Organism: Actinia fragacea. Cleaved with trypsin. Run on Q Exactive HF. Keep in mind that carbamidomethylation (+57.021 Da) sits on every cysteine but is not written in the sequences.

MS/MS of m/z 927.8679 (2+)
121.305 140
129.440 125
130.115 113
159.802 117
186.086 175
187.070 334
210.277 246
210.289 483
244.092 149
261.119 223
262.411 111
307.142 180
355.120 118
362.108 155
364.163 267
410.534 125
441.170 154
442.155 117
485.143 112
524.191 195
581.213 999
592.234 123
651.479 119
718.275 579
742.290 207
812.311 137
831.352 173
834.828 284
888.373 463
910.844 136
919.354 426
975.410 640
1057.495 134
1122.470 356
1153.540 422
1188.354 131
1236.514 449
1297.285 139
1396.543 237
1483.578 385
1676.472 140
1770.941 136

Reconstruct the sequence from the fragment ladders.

The 2+ precursor at m/z 927.8679 corresponds to a neutral mass of 1853.721 Da.

y-ion series, C-terminus onward, starting at 19.018 (water plus a proton):
y2 307.142: +288.124 = a gap that may be C(+57.02) + K (this step gives no order)
y3 364.163: +57.021 = G
y4 524.191: +160.028 = C(+57.02)
y5 581.213: +57.022 = G
y6 718.275: +137.062 = H
y7 831.352: +113.077 = L/I
y8 888.373: +57.021 = G
y9 975.410: +87.037 = S
y10 1122.470: +147.060 = F
y11 1236.514: +114.044 = N
y12 1396.543: +160.029 = C(+57.02)
y13 1483.578: +87.035 = S
Subtracting the last y ion from MH+: 371.15 = a gap of unknown composition

b ladder as read from the N-terminus, with a proton (1.007) as the base:
b 187.070: +186.063 = a gap that may be W, or A + D, or E + G (this step gives no order)
b 244.092: +57.022 = G

Joining the ladders at b 244.092 and y 1483.578: 128.07 = Q

These singly charged ions give only part of the sequence: [186.063 Da]GQSCNFSGLHGCG[288.124 Da]. Read L as L or I.

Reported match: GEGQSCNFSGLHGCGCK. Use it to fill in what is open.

186.063: GE, 186.064 by calculation
288.124: C(+57.02)K, 288.126 by calculation
Total: 1853.724 Da calculated, 1853.721 Da from the precursor.

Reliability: 99%
Marked peaks: internal-GQ = 186.09; b2 = 187.07; b3 = 244.09; y2 = 307.14; b4-NH3 = 355.12; internal-SCN = 362.11; y3 = 364.16; b5-H2O = 441.17; b5-NH3 = 442.16; y4 = 524.19; y5 = 581.21; y6 = 718.28; y13++ = 742.29; y7 = 831.35; y15++ = 834.83; y8 = 888.37; parent-NH3++ = 919.35; y9 = 975.41; y10 = 1122.47; y11 = 1236.51; y12 = 1396.54; y13 = 1483.58